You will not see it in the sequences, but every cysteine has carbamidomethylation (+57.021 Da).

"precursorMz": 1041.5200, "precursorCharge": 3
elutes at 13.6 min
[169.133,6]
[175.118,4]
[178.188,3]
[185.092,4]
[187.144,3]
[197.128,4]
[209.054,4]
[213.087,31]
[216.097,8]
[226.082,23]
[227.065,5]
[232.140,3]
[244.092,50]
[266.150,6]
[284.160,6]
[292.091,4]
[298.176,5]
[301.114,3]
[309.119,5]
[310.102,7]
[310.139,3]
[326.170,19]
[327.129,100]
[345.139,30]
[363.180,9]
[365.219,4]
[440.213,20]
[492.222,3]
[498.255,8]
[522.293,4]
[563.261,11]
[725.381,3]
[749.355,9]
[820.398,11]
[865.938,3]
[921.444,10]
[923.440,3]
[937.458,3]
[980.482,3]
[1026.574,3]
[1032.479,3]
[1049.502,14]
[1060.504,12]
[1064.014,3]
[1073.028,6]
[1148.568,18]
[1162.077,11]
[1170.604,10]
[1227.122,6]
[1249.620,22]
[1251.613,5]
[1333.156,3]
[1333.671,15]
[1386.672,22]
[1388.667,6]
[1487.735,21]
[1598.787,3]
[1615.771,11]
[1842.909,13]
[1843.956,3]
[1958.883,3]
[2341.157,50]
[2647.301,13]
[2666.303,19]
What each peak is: 175.118 is y1, 232.140 is y2, 363.180 is y3, 492.222 is y4, 563.261 is y5, 749.355 is y7, 820.398 is y8, 921.444 is y9, 1049.502 is y10, 1148.568 is y11, 1249.620 is y12, 1386.672 is y13, 1487.735 is y14, 1615.771 is y15, 1842.909 is y17, 1227.122 is y23²⁺, 1333.156 is y25²⁺, 244.092 is b2, 345.139 is b3, 937.458 is b17²⁺, 1032.479 is y10-NH3, 1064.014 is y20-NH3²⁺, 1162.077 is y22-NH3²⁺, 2647.301 is y25-H2O, 226.082 is b2-H2O, 227.065 is b2-NH3, 327.129 is b3-H2O, 440.213 is b4-H2O, 216.097 is a2, 169.133 is PV-CO internal, 185.092 is PD-CO internal, 197.128 is PV internal, 213.087 is PD internal, 266.150 is PVS-H2O internal, 284.160 is PVS internal, 326.170 is IPD internal, 498.255 is PVSVD internal, 522.293 is PDIPV internal
Best candidate: NETIPDIPVSVDNLQTHTVQTASVAEMGR, 99%
Modified residues: none
Molecular formula: C131H216N38O48S
Cleavages seen: 19 of 28
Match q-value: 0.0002
Neutral mass: 3121.538 Da
Order not fixed by the main ion series: N1-E2, P5-D6, I7-D12, N13-L14, S23-V24

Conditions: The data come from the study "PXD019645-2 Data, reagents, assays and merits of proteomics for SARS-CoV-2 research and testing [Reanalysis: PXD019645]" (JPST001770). Proteolysis was carried out with trypsin. The instrument in this experiment was Orbitrap Fusion Lumos.